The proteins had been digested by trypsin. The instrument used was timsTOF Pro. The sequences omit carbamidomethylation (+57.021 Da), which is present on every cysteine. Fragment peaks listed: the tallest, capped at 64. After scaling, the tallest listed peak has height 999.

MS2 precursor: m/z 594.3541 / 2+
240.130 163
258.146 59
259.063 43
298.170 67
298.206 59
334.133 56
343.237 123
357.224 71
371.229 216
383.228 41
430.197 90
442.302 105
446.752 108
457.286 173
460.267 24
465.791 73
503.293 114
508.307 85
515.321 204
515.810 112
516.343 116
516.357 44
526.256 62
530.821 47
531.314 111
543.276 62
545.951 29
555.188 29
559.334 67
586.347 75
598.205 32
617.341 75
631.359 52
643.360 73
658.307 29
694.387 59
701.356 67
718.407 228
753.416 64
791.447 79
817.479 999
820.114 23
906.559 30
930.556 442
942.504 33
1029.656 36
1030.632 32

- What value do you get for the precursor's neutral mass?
  Take the m/z, subtract 1.00728, multiply what remains by 2, and you get 1186.694 Da.

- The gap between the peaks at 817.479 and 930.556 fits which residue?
  Subtraction gives 113.077, which matches the residue mass of leucine or isoleucine (L/I) (113.084).

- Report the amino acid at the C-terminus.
  K = lysine.

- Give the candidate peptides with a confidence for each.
  ASVIVSDQLKK (0.99)

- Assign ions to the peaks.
  b3-H2O (240.13) | b3 (258.15) | a4 (343.24) | b4 (371.23) | internal-VSDQ (430.20) | y8^2 (465.79) | y9^2 (515.32) | y4 (516.36) | y6 (718.41) | y7 (817.48) | y8 (930.56)

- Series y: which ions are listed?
  y4, y6, y7, y8 and y9.